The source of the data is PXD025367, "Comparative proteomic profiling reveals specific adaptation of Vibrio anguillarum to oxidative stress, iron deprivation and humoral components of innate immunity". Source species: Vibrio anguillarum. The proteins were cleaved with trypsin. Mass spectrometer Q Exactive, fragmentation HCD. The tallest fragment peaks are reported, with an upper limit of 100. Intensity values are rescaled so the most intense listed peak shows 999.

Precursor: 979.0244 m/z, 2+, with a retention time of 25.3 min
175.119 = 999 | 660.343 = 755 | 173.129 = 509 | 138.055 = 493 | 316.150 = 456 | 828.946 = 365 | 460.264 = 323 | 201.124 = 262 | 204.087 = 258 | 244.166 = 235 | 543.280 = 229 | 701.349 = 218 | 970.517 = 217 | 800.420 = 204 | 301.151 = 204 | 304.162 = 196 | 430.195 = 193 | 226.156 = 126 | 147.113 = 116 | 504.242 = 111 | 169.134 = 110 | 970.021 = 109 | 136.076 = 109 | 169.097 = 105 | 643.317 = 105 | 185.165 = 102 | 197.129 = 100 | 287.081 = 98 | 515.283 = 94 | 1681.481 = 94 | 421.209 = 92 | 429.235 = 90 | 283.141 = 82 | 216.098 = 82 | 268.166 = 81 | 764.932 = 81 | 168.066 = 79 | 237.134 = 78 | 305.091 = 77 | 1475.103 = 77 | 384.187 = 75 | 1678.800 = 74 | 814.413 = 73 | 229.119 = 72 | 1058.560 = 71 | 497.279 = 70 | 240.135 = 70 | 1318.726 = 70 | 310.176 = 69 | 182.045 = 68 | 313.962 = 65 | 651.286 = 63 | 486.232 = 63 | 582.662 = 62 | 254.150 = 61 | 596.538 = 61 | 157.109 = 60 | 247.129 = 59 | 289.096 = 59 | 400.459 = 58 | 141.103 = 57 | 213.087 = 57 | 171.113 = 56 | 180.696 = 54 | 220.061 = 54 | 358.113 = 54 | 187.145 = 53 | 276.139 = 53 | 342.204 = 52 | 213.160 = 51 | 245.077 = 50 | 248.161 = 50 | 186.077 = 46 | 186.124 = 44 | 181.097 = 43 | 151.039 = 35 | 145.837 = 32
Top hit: KGDEISAVVLAVDAERER
Certainty: firm
PTMs: none; Monoisotopic mass: 1956.0276 Da; Intensity explained: 54%; Bond coverage: 11 of 17; From protein: 30S ribosomal protein S1 (rpsA, A0A191W300); Protein's organism: Vibrio anguillarum; Precursor neutral mass: 1956.034 Da; Order not shown by the fragments: K1-G2, S6-A7, L10-D13, A14-E15
Fragment assignments: 175.119 is y1 | 304.162 is y2 | 460.264 is y3 | 660.343 is y5 | 1058.560 is y9 | 828.946 is y15^2 | 186.124 is b2 | 301.151 is b3 | 430.195 is b4 | 543.280 is b5 | 701.349 is b7 | 800.420 is b8 | 157.109 is y1-18 | 643.317 is y5-17 | 169.097 is b2-17 | 283.141 is b3-18 | 515.283 is a5 | 970.021 is prec-18^2 | 970.517 is prec-17^2 | 171.113 is internal AV | 173.129 is internal IS-28 | 185.165 is internal VL-28 | 201.124 is internal IS | 213.160 is internal VL | 245.077 is internal DE | 486.232 is internal AERE